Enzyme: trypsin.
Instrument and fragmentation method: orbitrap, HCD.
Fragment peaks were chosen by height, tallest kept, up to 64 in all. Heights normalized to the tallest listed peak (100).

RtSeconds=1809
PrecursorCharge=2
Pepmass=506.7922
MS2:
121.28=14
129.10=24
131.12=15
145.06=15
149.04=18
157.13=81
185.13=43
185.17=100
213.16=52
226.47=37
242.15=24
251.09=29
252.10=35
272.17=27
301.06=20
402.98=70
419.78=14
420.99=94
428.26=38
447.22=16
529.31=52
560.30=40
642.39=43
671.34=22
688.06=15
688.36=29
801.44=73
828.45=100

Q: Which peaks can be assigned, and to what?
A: a2 at 157.13 | b2 at 185.13 | b3 at 242.15 | y2 at 272.17 | y4 at 428.26 | y5 at 529.31 | y6 at 642.39 | y8 at 828.45

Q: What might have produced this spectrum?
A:
1. ALGELTGVPR (99%)

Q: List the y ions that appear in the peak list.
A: y2, y4, y5, y6 and y8.

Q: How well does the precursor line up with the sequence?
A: Theoretical m/z 506.7929; mass error -1.4 ppm.